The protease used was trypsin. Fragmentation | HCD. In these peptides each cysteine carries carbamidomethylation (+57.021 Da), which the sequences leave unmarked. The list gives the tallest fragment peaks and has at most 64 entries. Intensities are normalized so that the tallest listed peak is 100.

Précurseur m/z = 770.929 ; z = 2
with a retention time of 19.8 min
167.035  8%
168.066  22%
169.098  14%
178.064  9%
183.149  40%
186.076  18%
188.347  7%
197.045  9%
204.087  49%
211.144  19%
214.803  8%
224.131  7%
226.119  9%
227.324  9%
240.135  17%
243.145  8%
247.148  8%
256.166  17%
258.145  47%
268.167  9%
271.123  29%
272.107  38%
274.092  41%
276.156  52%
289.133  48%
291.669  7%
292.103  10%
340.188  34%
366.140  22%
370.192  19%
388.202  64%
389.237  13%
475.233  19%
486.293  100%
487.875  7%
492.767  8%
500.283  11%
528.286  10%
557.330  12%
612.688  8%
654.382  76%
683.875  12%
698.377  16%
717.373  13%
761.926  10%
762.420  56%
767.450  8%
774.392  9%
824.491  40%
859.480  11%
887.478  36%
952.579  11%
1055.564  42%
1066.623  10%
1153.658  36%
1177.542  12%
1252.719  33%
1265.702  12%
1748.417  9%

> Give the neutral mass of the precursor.
1539.843 Da, from (m/z − 1.00728) × 2.

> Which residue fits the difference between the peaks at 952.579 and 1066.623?
The gap comes to 114.044. The residue that fits is asparagine (N), residue mass 114.043.

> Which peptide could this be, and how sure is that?
CKVSNKGLPAPIEK [confident]

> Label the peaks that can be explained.
169.098	internal PA
183.149	internal LP-CO
211.144	internal LP
243.145	internal NK
258.145	y2-H2O
268.167	internal GLP
271.123	b2-H2O
272.107	b2-NH3
276.156	y2
289.133	b2
340.188	internal PIE
370.192	b3-H2O
388.202	b3
389.237	y3
475.233	b4
486.293	y4
492.767	b9^2
528.286	b10^2
557.330	y5
654.382	y6
717.373	b6
761.926	p-H2O^2
762.420	p-NH3^2
774.392	b7
824.491	y8
859.480	a8
887.478	b8
952.579	y9
1055.564	b10
1066.623	y10
1153.658	y11
1252.719	y12
1265.702	b12